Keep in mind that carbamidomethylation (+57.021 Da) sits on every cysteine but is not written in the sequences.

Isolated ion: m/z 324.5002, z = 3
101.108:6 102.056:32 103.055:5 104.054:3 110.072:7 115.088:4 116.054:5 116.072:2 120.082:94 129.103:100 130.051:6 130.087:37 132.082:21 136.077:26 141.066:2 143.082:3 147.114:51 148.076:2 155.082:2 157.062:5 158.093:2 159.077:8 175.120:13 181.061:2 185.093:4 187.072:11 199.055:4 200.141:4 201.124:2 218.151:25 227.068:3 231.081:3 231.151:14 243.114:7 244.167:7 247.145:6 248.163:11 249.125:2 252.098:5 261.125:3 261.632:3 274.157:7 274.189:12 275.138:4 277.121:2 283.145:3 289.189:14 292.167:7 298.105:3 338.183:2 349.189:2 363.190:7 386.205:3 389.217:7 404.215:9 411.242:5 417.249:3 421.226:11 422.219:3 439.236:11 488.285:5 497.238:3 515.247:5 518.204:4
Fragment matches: y1 (147.114); y2 (218.151); y3 (289.189); y4 (404.215); b2 (292.167); b3 (439.236); y1-H2O (129.103); y1-NH3 (130.087); y2-H2O (200.141); y2-NH3 (201.124); y4-H2O (386.205); y5-H2O (515.247); b2-H2O (274.157); b2-NH3 (275.138); b3-H2O (421.226); a1 (101.108); a3 (411.242); internal-AA-CO (115.088); internal-AA (143.082); internal-DA-CO (159.077); internal-DA (187.072); internal-FE-CO (249.125); internal-FE (277.121); immonium E (102.056); immonium F (120.082); immonium Y (136.077)
Best hit: KYFEDAAK
Confidence: 99%
Modifications: none | Elemental formula: C45H66N10O14 | Precursor mass error: +2.8 ppm | Bonds covered: 6 of 7 | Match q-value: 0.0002 | Observed mass: 970.479 Da | Order not fixed by the main ion series: K1-Y2

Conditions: This one is from Candida albicans. The sample: material: isolated mitochondria; extract: FASP trypsin digest. The protein sample was treated with trypsin for digestion. Acquisition: HCD on LTQ Orbitrap Elite.